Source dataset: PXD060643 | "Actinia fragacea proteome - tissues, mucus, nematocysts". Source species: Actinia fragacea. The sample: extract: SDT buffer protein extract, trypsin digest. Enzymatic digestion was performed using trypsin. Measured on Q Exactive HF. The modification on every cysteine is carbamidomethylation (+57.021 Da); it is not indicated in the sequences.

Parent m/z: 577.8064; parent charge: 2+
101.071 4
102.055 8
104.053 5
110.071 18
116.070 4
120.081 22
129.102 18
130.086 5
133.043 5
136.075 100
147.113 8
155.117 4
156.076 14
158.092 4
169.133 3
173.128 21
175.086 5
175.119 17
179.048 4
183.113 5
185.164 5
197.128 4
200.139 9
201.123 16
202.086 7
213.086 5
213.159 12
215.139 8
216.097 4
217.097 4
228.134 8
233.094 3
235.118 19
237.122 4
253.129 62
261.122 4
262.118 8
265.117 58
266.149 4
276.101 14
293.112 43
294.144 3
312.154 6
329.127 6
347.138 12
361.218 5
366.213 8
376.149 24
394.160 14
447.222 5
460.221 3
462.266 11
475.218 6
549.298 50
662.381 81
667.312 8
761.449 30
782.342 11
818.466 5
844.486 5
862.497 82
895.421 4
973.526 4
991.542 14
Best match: YETVLSTSVR
ID confidence: 0.99
Other contenders: -
Chemical formula: C50H83N13O18 | Theoretical neutral mass: 1153.5979 Da | Share of listed intensity explained: 64% | Protein match: Major antigen-like (LOC116302482, A0A6P8ILJ0) | Protein positions: 1204-1213
Annotation: Imm-Y (136.08); y8+ (862.50); y6+ (662.38); a2+ (265.12); y5+ (549.30); b2+ (293.11); y7+ (761.45); b3-H2O+ (376.15); TV-CO internal (173.13); y1+ (175.12); TV internal (201.12); b3+ (394.16); y9+ (991.54); VL internal (213.16); y4+ (462.27); Imm-E (102.06); b4-H2O+ (475.22); TV-H2O internal (183.11); y3+ (361.22); y8-H2O+ (844.49); VL-CO internal (185.16); y9-H2O+ (973.53); y5-H2O++ (266.15); y1-NH3+ (158.09)